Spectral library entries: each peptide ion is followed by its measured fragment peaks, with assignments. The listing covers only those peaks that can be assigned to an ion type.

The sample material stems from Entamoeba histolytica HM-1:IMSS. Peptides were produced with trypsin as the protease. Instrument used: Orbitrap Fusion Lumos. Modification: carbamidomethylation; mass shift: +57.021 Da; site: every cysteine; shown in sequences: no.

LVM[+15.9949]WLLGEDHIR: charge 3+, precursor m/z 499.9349
159.092 | 13 [immonium W] / 171.113 | 4 [internal LG]
175.119 | 19 [y1] / 185.165 | 99 [a2]
213.135 | 7 [y3++] / 213.160 | 27 [b2]
247.111 | 9 [internal VM[+15.9949]] / 272.176 | 22 [internal WL-CO]
288.204 | 9 [y2] / 300.171 | 12 [internal WL]
306.127 | 32 [internal M[+15.9949]W-CO] / 334.122 | 31 [internal M[+15.9949]W]
360.195 | 14 [b3] / 363.680 | 13 [y6++]
420.222 | 18 [y7++] / 425.262 | 31 [y3]
433.192 | 6 [internal VM[+15.9949]W] / 447.206 | 39 [internal M[+15.9949]WL]
462.238 | 3 [y11+++] / 476.764 | 7 [y8++]
478.602 | 4 [prec-CH4SO+++] / 540.287 | 15 [y4]
560.293 | 3 [internal M[+15.9949]WLL] / 561.290 | 11 [y9-NH3++]
569.803 | 5 [y9++] / 611.323 | 9 [y10-CH4SO++]
643.320 | 7 [y10++] / 659.360 | 3 [b5]
669.330 | 12 [y5] / 709.328 | 4 [y6-NH3]
726.352 | 100 [y6] / 821.422 | 5 [y7-H2O]
839.437 | 97 [y7] / 952.521 | 45 [y8]
1138.595 | 13 [y9]
Estimated confidence: secure, 99%

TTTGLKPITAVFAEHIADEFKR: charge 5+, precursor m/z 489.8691
173.092 | 13 [internal TA] / 175.108 | 60 [a2]
175.119 | 26 [y1] / 183.149 | 25 [internal PI-CO]
185.092 | 15 [b2-H2O] / 203.103 | 35 [b2]
211.144 | 12 [internal PI] / 225.645 | 12 [y3++]
272.160 | 9 [internal TGL] / 281.161 | 8 [y4-H2O++]
303.214 | 10 [y2] / 450.283 | 11 [y3]
454.898 | 19 [y11+++] / 455.232 | 20 [y11+++ isotope]
485.215 | 8 [internal FAEH] / 508.271 | 45 [y8++]
563.784 | 9 [y9-H2O++] / 572.789 | 17 [y9++]
579.326 | 15 [y4] / 608.308 | 38 [y10++]
681.843 | 100 [y11++] / 694.349 | 20 [y5]
731.378 | 37 [y12++] / 765.380 | 57 [y6]
766.896 | 22 [y13++] / 767.395 | 28 [y13++ isotope]
817.417 | 23 [y14++] / 878.471 | 32 [y7]
922.489 | 11 [y16++] / 922.990 | 15 [y16++ isotope]
1015.531 | 14 [y8] / 1144.572 | 9 [y9]
1215.611 | 10 [y10]
Estimated confidence: secure, 99%

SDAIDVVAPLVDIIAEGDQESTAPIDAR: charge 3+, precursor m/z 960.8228
201.087 | 4 [internal AE] / 203.066 | 16 [b2]
211.144 | 13 [internal PL] / 215.102 | 7 [internal DV]
229.118 | 4 [internal ID] / 246.156 | 82 [y2]
274.103 | 51 [b3] / 282.182 | 5 [internal APL]
300.155 | 12 [internal DAI] / 310.213 | 12 [internal PLV]
314.171 | 8 [internal DVV] / 328.186 | 6 [internal IDV]
342.203 | 5 [internal DII] / 359.193 | 8 [a4]
361.183 | 16 [y3] / 373.135 | 4 [internal DQE]
381.250 | 4 [internal VAPL] / 385.208 | 5 [internal DVVA]
387.188 | 11 [b4] / 399.224 | 8 [internal AIDV]
425.240 | 40 [internal PLVD] / 484.204 | 10 [b5-H2O]
502.215 | 20 [b5] / 538.323 | 24 [internal PLVDI]
554.292 | 4 [y5-NH3] / 571.320 | 100 [y5]
583.272 | 9 [b6-H2O] / 601.283 | 27 [b6]
642.357 | 32 [y6] / 651.407 | 12 [internal PLVDII]
700.351 | 15 [b7] / 743.403 | 19 [y7]
771.387 | 16 [b8] / 830.436 | 47 [y8]
1070.512 | 8 [y10-NH3] / 1087.536 | 15 [y10]
1195.616 | 5 [b12] / 1202.564 | 11 [y11]
1259.584 | 40 [y12] / 1388.626 | 24 [y13]
1459.664 | 35 [y14] / 1572.749 | 15 [y15]
1573.750 | 17 [y15 isotope] / 1800.861 | 9 [y17]
Estimated confidence: secure, 99%